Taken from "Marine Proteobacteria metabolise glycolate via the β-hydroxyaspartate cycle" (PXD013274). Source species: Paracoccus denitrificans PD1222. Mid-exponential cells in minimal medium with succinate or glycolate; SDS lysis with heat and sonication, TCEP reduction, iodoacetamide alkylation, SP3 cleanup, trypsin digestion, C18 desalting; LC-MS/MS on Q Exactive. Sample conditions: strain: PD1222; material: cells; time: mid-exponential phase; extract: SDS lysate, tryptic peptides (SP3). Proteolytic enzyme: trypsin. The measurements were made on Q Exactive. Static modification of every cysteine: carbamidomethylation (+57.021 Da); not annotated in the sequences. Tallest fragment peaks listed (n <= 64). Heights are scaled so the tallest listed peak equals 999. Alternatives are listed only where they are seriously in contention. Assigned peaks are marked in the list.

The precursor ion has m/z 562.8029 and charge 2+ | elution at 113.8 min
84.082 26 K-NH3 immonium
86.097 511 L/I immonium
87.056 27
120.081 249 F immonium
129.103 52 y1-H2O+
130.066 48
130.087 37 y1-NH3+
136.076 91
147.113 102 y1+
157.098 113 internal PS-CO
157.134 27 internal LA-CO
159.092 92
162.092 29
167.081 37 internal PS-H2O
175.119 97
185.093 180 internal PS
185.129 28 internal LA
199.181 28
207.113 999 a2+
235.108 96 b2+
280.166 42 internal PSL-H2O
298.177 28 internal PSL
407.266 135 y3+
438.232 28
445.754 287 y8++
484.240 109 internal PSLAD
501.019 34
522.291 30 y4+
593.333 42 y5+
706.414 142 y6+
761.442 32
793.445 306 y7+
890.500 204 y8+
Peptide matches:
  SFPSLADFLK - 99%
Modifications: none | Formula: C54H81N11O15 | Theoretical neutral mass: 1123.5914 Da | Backbone bonds with an ion: 7 of 9 | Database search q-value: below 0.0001 | From protein: Glycosyl transferase family 2 (Pden_1948, A1B3E6) | Neutral mass: 1123.591 Da